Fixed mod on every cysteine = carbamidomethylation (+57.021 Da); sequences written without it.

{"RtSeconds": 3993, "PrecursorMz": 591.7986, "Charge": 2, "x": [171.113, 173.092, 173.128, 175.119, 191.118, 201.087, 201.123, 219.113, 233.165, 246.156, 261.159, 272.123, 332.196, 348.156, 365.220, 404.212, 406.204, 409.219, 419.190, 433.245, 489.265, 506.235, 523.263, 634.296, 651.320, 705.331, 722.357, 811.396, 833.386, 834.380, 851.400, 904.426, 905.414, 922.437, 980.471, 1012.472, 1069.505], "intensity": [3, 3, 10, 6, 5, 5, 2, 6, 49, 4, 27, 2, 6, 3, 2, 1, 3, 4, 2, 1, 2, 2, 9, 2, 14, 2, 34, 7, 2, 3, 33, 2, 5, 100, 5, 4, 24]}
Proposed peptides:
#1 IFAEAQNYAR (prob. 99%)
PTMs: none
Molecular formula: C53H79N15O16
Calculated mass: 1181.5829 Da
Intensity explained: 90%
Protein match: Probable cytosol aminopeptidase (pepA, O67868)
Position in protein: 169-178
Observed mass: 1181.583 Da
Residues the ladder does not order: none
Peak annotations: 175.119 -> y1; 246.156 -> y2; 409.219 -> y3; 523.263 -> y4; 651.320 -> y5; 722.357 -> y6; 851.400 -> y7; 922.437 -> y8; 1069.505 -> y9; 261.159 -> b2; 332.196 -> b3; 506.235 -> y4-NH3; 634.296 -> y5-NH3; 705.331 -> y6-NH3; 833.386 -> y7-H2O; 834.380 -> y7-NH3; 904.426 -> y8-H2O; 905.414 -> y8-NH3; 233.165 -> a2; 173.092 -> internal AE-CO; 191.118 -> internal FA-CO; 201.087 -> internal AE; 219.113 -> internal FA; 272.123 -> internal AEA; 348.156 -> internal FAE; 419.190 -> internal FAEA

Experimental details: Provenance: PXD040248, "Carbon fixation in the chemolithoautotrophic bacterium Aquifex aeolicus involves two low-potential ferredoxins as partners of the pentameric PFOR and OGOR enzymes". The sample originates from Aquifex aeolicus. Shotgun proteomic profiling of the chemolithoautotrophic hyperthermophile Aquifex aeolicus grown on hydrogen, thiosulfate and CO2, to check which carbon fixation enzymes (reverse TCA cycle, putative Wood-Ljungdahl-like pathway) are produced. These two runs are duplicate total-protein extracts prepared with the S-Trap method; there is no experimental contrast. Experimental condition: strain: VF5; material: cells; medium: SME mineral medium with thiosulfate under H2/CO2; time: late exponential phase; extract: total protein extract (5% SDS), S-Trap digestion. Enzyme used for proteolysis: trypsin. Acquired on Q Exactive with HCD.